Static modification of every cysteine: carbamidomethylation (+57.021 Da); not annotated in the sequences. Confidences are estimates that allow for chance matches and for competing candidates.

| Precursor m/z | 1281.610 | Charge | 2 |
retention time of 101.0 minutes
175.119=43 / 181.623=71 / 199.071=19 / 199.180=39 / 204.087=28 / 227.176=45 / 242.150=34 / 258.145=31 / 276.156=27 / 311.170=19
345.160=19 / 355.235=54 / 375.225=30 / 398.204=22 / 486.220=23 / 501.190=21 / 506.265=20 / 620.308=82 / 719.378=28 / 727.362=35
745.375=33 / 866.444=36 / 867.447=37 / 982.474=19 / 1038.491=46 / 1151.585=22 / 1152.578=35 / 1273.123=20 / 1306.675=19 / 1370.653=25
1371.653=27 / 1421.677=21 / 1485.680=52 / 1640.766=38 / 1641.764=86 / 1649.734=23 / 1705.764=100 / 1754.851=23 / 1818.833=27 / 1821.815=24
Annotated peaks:
276.156	y_2
375.225	y_3
506.265	y_4
620.308	y_5
719.378	y_6
866.444	y_7
1038.491	y_9
1151.585	y_10
227.176	b_2
355.235	b_3
745.375	b_7
258.145	y_2-H2O
1640.766	y_15-CH4SO
727.362	b_7-H2O
199.180	a_2
345.160	internal-VNM
867.447	y_7 M+1
Suggested sequence: ILQSSSEIGYDAM[Oxidation]LGDFVNMVEK (secure)
Mods: oxidation on M13 | Formula: C111H176N26O39S2 | Calculated monoisotopic mass: 2561.2029 Da | Bonds covered: 11 of 22 | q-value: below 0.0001 | Precursor neutral mass: 2561.205 Da

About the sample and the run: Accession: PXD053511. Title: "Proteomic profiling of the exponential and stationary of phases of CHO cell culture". organism=Cricetulus griseus. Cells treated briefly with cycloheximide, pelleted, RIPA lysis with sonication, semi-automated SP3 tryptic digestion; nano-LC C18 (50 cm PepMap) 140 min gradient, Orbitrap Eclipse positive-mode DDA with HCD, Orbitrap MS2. Experimental condition: strain: CHO-K1GS (non-antibody producing); material: cell pellet; medium: CD FortiCHO with 4 mM L-glutamine; treatment: cycloheximide before harvest; dose: 100 µg/ml for 5 min; time: 96 h (exponential phase). Protease for the digest: trypsin. Spectra were recorded on Orbitrap Eclipse using HCD fragmentation.